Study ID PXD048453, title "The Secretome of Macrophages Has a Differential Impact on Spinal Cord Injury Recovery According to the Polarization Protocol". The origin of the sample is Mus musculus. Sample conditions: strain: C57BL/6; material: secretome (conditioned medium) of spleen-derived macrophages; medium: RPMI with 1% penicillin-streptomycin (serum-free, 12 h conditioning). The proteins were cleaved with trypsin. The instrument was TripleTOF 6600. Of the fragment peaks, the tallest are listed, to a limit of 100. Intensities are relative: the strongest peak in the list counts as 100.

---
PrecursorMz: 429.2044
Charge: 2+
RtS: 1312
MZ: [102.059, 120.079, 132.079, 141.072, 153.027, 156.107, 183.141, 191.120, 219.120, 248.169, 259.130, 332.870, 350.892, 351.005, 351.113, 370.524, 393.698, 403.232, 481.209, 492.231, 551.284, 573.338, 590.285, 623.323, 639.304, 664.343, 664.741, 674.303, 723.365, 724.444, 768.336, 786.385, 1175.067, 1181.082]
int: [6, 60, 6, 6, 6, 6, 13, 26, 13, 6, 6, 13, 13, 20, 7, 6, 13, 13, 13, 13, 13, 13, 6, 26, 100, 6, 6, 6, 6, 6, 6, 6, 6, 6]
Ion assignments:
mz,ion
248.169,y(2) +TK
492.231,y(4) +DE
639.304,y(5) +F
786.385,y(6) +F
393.698,y(6)(2+)
219.120,b(2) +AF
481.209,b(4) +FD
768.336,y(6)-18
191.120,a(2)
102.059,immonium E
120.079,immonium F
First choice: AFFDETK, almost certain
Formula: C40H56N8O13
Calculated mass: 856.3967 Da
Share of listed intensity explained: 55%
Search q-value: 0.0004